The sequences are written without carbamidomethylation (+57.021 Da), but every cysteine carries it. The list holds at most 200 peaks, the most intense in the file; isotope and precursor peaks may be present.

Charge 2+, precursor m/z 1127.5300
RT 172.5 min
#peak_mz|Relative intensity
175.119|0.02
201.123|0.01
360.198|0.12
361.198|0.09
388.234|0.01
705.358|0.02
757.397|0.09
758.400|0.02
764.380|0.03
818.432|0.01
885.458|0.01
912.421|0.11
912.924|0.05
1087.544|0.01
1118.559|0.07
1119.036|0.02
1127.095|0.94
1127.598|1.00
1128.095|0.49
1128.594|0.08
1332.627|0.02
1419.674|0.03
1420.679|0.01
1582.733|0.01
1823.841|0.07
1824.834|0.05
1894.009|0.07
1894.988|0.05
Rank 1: SITEPGSYSSGTAMQPLADWR 90%
Mods: none | Chemical formula: C97H148N26O34S | Calculated monoisotopic mass: 2253.0372 Da | Mass error: +3.7 ppm | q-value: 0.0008 | From protein: UDP-3-O-acylglucosamine N-acyltransferase (lpxD, Q88MH0) | Position in protein: 295-315 | Measured neutral mass: 2253.045 Da
Labelled peaks:
175.119  y1
757.397  y6
885.458  y7
1087.544  y9
1332.627  y12
1419.674  y13
1582.733  y14
1823.841  y17
912.421  y17^2+
201.123  b2
758.400  y6 isotope
912.924  y17^2+ isotope
1420.679  y13 isotope
1824.834  y17 isotope

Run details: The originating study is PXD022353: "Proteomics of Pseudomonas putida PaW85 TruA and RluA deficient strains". Taxon: Pseudomonas putida KT2440. Enzyme: trypsin. The spectra were recorded on LTQ Orbitrap XL.